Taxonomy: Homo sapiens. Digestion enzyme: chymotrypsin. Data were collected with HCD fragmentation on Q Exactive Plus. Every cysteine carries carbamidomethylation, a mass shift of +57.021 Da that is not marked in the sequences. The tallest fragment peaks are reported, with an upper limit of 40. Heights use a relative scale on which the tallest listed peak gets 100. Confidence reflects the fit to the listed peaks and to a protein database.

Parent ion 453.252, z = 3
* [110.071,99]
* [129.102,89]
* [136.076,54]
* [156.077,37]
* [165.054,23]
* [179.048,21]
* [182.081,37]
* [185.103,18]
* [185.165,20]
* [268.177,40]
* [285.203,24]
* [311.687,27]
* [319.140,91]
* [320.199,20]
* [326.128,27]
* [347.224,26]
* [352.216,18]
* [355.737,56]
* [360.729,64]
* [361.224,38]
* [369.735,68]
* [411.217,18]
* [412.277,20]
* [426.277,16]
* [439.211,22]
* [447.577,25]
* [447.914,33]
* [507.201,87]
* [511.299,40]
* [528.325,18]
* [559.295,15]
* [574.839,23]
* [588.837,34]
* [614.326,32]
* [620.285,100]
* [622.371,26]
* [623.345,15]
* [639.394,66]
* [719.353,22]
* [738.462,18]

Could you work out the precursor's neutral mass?
Taking the proton mass 1.00728 off the m/z and then multiplying by 3 gives 1356.734 Da.

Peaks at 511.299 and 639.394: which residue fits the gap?
A residue mass of 128.095, that of lysine (K), matches the observed gap of 128.095.

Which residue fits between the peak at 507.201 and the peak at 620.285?
Delta = 113.084; match: leucine or isoleucine (L/I) (residue mass 113.084).

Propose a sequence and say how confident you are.
- KRPEKVIGMHY 0.99

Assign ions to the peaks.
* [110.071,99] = imm. H
* [129.102,89] = ?
* [136.076,54] = imm. Y
* [156.077,37] = ?
* [165.054,23] = ?
* [179.048,21] = ?
* [182.081,37] = y1+
* [185.103,18] = ?
* [185.165,20] = ?
* [268.177,40] = b2-NH3+
* [285.203,24] = b2+
* [311.687,27] = b5-NH3++
* [319.140,91] = y2+
* [320.199,20] = b5++
* [326.128,27] = int(GMH)
* [347.224,26] = ?
* [352.216,18] = ?
* [355.737,56] = ?
* [360.729,64] = b6-H2O++
* [361.224,38] = b6-NH3++
* [369.735,68] = b6++
* [411.217,18] = ?
* [412.277,20] = ?
* [426.277,16] = b7++
* [439.211,22] = int(IGMH)
* [447.577,25] = precursor-NH3+++
* [447.914,33] = precursor-NH3+++ iso1
* [507.201,87] = y4+
* [511.299,40] = b4+
* [528.325,18] = ?
* [559.295,15] = ?
* [574.839,23] = ?
* [588.837,34] = b10++
* [614.326,32] = ?
* [620.285,100] = y5+
* [622.371,26] = b5-NH3+
* [623.345,15] = ?
* [639.394,66] = b5+
* [719.353,22] = y6+
* [738.462,18] = b6+

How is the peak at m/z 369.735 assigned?
For m/z 369.735, the assignment is b6++: the first 6 residues (KRPEKV), charge 2+.